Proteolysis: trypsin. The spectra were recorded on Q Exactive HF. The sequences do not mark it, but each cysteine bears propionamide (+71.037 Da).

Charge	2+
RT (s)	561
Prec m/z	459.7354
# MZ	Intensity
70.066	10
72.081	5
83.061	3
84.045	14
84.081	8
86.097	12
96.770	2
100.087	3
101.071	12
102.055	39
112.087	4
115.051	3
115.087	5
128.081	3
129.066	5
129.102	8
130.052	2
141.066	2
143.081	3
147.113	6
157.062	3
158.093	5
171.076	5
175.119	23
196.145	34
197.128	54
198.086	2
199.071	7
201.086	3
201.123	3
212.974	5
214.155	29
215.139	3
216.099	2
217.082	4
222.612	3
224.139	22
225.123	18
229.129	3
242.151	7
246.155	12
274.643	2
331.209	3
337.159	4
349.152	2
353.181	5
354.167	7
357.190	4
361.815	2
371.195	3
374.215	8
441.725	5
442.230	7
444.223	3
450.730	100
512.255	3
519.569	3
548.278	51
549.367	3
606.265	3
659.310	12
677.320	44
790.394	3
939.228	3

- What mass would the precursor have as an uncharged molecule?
  917.456 Da [(m/z − 1.00728) × 2].

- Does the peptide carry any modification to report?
  Negative.

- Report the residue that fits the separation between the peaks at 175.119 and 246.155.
  The observed gap, 71.036, agrees with the residue mass of alanine (A), 71.037.

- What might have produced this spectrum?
  QLESSQAR, probability 0.99

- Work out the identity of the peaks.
  84.045 = Imm-E-H2O, 86.097 = Imm-L/I, 101.071 = a1, 102.055 = Imm-E, 112.087 = Imm-R-NH3, 158.093 = y1-NH3, 175.119 = y1, 198.086 = internal SQ-H2O, 199.071 = internal ES-H2O, 214.155 = a2, 216.099 = internal SQ, 217.082 = internal ES, 222.612 = y4-NH3++, 224.139 = b2-H2O, 225.123 = b2-NH3, 229.129 = y2-NH3, 242.151 = b2, 246.155 = y2, 274.643 = y5++, 353.181 = b3-H2O, 354.167 = b3-NH3, 357.190 = y3-NH3, 371.195 = b3, 374.215 = y3, 444.223 = y4-NH3, 450.730 = prec-H2O++, 548.278 = y5, 659.310 = y6-H2O, 677.320 = y6

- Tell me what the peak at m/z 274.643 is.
  You are looking at y5++ at m/z 274.643, which corresponds to the last 5 residues (SSQAR), charge 2+.

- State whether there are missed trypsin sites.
  Missed cleavages: none.

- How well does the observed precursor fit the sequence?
  Expected m/z 459.7356; deviation -0.4 ppm.